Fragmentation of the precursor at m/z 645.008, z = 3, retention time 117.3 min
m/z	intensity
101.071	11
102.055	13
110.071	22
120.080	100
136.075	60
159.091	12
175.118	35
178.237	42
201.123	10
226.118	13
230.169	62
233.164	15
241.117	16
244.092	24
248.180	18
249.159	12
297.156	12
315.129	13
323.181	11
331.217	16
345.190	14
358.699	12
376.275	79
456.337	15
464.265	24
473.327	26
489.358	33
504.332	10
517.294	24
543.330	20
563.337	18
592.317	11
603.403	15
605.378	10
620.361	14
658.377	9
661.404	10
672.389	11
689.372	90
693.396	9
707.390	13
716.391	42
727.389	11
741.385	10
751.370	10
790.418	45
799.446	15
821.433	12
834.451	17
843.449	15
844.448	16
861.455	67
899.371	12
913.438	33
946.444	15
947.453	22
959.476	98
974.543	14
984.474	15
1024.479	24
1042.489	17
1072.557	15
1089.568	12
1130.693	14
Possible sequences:
* [TMT6plex]-TWQAQDLATPQAFAR | 99%
Modified residues: a TMT 6/10/11-plex tag on the N-terminus
Elemental formula: C84[13C]4H134N23[15N]O25
Calculated mass: 1932.0057 Da
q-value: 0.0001
Source protein: NAD-dependent protein deacylase sirtuin-5, mitochondrial (SIRT5, A0ABI7Y312)
Protein positions: 79-93
Neutral mass: 1932.002 Da
Order taken from the database: Q3-A4, A12-A14
What each peak is:
175.118: y1
464.265: y4
592.317: y5
689.372: y6
345.190: y6²⁺
790.418: y7
861.455: y8
974.543: y9
1089.568: y10
331.217: b1
517.294: b2
716.391: b4
844.448: b5
959.476: b6
1072.557: b7
843.449: y8-H2O
226.118: internal PQ
244.092: internal QD
297.156: internal PQA
315.129: internal AQD
101.071: imm. Q
120.080: imm. F
159.091: imm. W
230.169: intact tag

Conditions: This sample is of Felis catus origin. Conditions of this sample: material: kidney cortex. Digestion was done with trypsin. The experiment used Orbitrap Fusion Lumos as its mass spectrometer.